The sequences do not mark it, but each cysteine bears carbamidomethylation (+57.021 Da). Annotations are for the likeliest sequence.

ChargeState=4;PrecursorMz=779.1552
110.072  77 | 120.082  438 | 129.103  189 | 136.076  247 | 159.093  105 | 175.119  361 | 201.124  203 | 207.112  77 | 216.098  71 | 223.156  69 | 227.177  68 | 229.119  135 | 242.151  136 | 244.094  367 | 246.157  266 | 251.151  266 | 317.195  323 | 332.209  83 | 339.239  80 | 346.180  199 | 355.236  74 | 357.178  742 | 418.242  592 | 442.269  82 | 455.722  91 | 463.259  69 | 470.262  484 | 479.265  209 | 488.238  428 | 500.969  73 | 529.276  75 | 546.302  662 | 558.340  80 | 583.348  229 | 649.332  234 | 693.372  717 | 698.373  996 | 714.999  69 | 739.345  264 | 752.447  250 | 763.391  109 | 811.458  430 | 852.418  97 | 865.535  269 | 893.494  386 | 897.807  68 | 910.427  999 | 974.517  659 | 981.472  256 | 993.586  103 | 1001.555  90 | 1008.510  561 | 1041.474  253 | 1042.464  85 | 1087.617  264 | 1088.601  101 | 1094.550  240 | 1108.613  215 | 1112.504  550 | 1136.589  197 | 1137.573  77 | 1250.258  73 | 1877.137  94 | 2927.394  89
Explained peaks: 110.072 [H immonium], 120.082 [F immonium], 159.093 [W immonium], 175.119 [y1], 201.124 [internal LS], 216.098 [internal TN], 223.156 [a2], 229.119 [internal VE], 242.151 [internal QL], 244.094 [internal NE], 246.157 [y2], 251.151 [b2], 317.195 [y3], 332.209 [b3-H2O], 339.239 [internal PLK], 357.178 [internal LQD], 418.242 [y4], 455.722 [b8++], 470.262 [internal LQDL], 479.265 [b4], 529.276 [y5-NH3], 546.302 [y5], 649.332 [b6-H2O], 693.372 [y6], 752.447 [internal PLKVWQ], 893.494 [y8], 910.427 [b8], 1008.510 [y9], 1041.474 [b9], 1112.504 [b10], 1136.589 [y10]
Leading candidate: HLVESTNEMAPLKVWQLQDLSFQTAAR selected as M+1
Assignment confidence: probable
Mods: none; From protein: UDP-glucose:glycoprotein glucosyltransferase 1 (UGGT1, Q9NYU2); Location: 307-333; Taxon: Homo sapiens

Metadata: Material from Homo sapiens was analysed. Proteins were digested with trypsin. Dissociation method: HCD.